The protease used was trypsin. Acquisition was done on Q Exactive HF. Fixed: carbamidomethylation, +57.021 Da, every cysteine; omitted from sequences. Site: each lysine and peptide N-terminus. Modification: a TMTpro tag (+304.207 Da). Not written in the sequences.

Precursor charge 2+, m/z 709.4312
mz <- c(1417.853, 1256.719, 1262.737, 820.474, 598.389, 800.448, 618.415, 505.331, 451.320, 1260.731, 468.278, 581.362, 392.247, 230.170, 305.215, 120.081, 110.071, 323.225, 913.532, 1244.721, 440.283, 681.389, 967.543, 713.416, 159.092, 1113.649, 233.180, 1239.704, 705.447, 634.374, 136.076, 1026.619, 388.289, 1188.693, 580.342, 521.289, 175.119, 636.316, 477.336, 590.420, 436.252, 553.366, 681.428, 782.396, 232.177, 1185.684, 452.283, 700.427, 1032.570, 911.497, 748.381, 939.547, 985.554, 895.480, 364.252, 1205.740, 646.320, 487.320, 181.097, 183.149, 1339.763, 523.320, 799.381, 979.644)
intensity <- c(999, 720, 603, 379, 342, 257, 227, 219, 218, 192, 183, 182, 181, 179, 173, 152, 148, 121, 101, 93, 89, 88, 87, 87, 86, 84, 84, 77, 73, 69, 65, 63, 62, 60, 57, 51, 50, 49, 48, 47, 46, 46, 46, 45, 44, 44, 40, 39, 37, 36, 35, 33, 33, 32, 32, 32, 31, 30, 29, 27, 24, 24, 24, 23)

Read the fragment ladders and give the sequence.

The 2+ precursor ion, m/z 709.4312, has neutral mass 1416.848 Da.

y ladder from the C-terminus, baseline water + proton = 19.018:
y1 451.320: +432.302 = K(+304.21)
y2 598.389: +147.069 = F
y3 713.416: +115.027 = D
y4 800.448: +87.032 = S
y5 913.532: +113.084 = L/I
y6 1026.619: +113.087 = L/I
Going from the last y ion to the whole peptide (MH+): 391.24 = S with the terminal +304.21

b series (read from the N-terminus; start 1.007, a proton):
b1 392.247: +391.240 = S with the terminal +304.21
b2 505.331: +113.084 = L/I
b3 618.415: +113.084 = L/I
b4 705.447: +87.032 = S
b5 820.474: +115.027 = D
b6 967.543: +147.069 = F
From the last b ion to the whole peptide (MH+, less water): 432.30 = K(+304.21)

SLISDFK, calculated mass 1416.847 Da, is the peptide that was matched. These steps cannot tell L from I.

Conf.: secure
Explained peaks:
120.08 → immonium F
305.22 → whole tag
364.25 → a(1)
392.25 → b(1)
451.32 → y(1)
477.34 → a(2)
487.32 → b(2)-H2O
505.33 → b(2)
581.36 → y(2)-NH3
590.42 → a(3)
598.39 → y(2)
618.42 → b(3)
700.43 → parent-H2O^2
705.45 → b(4)
713.42 → y(3)
800.45 → y(4)
820.47 → b(5)
913.53 → y(5)
939.55 → a(6)
967.54 → b(6)
1026.62 → y(6)
1417.85 → parent